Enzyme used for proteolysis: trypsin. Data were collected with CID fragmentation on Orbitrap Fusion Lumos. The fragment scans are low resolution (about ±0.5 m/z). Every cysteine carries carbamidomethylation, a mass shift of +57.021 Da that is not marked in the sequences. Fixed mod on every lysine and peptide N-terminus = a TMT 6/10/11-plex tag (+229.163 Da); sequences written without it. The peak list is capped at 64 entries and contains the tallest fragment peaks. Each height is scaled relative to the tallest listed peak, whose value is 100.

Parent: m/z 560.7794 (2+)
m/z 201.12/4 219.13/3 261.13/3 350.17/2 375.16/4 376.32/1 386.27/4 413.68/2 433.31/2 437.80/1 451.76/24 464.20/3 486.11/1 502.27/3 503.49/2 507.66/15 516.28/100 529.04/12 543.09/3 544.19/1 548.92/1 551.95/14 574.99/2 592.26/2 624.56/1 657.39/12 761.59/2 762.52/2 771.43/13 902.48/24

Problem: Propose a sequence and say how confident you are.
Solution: EGLQNMEA
Match probability: 99%
Other possibilities: nothing close

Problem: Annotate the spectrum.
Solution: y2-H2O 201.12, y2 219.13, y3 350.17, y4 464.20, p-H2O^2 551.95, b4 657.39, b5 771.43, b6 902.48

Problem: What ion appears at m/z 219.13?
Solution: What appears at m/z 219.13 is y2, namely the last 2 residues (EA), charge 1+.

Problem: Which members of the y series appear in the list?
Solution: y2, y3 and y4.

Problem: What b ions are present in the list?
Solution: b4, b5 and b6.